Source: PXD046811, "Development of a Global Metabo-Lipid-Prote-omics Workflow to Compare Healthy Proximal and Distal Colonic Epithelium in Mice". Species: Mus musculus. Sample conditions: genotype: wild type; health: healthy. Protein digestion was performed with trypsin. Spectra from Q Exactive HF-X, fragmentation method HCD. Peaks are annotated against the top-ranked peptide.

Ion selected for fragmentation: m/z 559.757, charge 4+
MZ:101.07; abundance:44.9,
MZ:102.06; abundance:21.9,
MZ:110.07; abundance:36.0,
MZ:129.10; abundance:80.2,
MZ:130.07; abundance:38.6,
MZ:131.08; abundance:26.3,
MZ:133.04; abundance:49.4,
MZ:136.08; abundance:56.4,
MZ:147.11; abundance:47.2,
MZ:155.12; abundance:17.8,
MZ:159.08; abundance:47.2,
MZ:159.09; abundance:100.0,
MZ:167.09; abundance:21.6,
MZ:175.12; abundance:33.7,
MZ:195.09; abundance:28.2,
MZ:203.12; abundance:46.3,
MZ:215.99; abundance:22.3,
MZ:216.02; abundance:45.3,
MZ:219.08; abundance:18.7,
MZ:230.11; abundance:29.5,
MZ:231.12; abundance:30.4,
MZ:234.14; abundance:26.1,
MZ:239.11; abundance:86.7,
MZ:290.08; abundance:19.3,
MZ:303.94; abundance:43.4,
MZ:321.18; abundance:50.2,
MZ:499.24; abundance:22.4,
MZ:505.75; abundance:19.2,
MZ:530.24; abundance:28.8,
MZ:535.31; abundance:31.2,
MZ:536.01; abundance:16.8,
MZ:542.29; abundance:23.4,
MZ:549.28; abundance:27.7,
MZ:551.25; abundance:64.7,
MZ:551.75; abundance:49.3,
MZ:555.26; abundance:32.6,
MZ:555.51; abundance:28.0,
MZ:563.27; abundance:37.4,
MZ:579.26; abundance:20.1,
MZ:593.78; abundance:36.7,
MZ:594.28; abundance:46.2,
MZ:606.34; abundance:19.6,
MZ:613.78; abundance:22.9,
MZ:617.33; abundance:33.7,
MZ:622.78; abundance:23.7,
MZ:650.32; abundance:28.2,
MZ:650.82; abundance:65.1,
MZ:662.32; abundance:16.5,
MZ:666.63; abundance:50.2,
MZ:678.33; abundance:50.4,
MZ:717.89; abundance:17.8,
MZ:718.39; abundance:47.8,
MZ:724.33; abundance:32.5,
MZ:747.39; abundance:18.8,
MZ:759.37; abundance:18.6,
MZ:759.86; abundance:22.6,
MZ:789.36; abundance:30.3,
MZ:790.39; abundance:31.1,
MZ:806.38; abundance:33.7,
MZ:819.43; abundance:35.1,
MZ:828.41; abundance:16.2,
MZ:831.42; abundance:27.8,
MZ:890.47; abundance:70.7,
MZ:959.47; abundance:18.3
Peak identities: 147.11 (y1); 549.28 (y4); 678.33 (y5); 806.38 (y6); 666.63 (y16^3); 239.11 (b2); 499.24 (b9^2); 579.26 (b10^2); 622.78 (b11^2); 129.10 (y1-H2O); 789.36 (y6-NH3); 613.78 (b11-H2O^2); 555.26 (precursor-H2O^4); 101.07 (Imm-Q); 102.06 (Imm-E); 110.07 (Imm-H); 133.04 (Imm-C(cam)); 159.09 (Imm-W); 555.51 (precursor-H2O^4 M+1)
Proposed sequence: THTGERPFAC(cam)SWQEC(cam)NKK
Match confidence: fairly high, 90%
PTMs: carbamidomethylation on C10 and carbamidomethylation on C15
Calculated monoisotopic mass: 2234.9950 Da
Matched intensity: 35%
From protein: Krueppel-like factor 13 (Klf13, Q9JJZ6)
Neutral mass: 2234.999 Da